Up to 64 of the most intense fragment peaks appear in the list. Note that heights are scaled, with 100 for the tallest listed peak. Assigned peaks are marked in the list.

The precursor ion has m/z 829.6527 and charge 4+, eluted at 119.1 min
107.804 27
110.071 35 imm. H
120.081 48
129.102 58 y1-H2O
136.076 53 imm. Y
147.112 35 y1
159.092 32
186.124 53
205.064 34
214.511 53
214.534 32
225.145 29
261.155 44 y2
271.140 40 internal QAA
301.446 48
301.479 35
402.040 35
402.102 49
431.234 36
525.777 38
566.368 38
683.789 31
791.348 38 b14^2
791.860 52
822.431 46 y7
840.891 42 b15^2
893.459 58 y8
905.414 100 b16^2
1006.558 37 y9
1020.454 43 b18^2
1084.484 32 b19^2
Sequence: HGPILGYREPAC[Carbamidomethyl]DDVETEQAALAAVDYINK (0.90)
Mods: carbamidomethylation on C12; Chemical formula: C144H223N39O49S; Monoisotopic mass: 3314.5878 Da; Precursor error: -1.8 ppm; Cleavages seen: 10 of 29; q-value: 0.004

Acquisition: The material is from Sus scrofa domesticus. Protease: trypsin. Fragmentation by HCD; spectra measured on Q Exactive HF.